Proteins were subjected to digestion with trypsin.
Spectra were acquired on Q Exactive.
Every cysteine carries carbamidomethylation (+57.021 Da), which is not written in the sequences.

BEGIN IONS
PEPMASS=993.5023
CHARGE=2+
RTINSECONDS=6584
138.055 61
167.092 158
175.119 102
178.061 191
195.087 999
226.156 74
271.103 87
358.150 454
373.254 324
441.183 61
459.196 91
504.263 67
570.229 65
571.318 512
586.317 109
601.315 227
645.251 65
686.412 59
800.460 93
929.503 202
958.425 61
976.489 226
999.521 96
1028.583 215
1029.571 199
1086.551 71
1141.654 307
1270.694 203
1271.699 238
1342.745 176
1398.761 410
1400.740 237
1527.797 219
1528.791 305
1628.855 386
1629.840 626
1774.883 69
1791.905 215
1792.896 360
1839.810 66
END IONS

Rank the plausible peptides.
GHYTEGAELVENVVDVVR, 99%

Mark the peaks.
* 195.087 = b2
* 358.150 = b3
* 1398.761 = y13
* 1628.855 = y15
* 1792.896 = y16 isotope
* 373.254 = y3
* 1141.654 = y10
* 1528.791 = y14 isotope
* 1271.699 = y11 isotope
* 1527.797 = y14
* 1791.905 = y16
* 1270.694 = y11
* 929.503 = y8
* 167.092 = a2
* 175.119 = y1
* 800.460 = y7
* 459.196 = b4
* 1774.883 = y16-NH3
* 570.229 = b5-H2O
* 441.183 = b4-H2O
* 958.425 = b9
* 686.412 = y6

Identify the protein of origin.
Tubulin beta chain (MEDL_33611, A0A8S3SIJ5), residues 104 to 121.

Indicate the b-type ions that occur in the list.
b2, b3, b4 and b9.

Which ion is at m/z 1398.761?
The peak at m/z 1398.761 is assigned to y13, which represents the last 13 residues (GAELVENVVDVVR), charge 1+.

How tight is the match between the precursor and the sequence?
Error +2.3 ppm vs. calculated m/z 993.5000.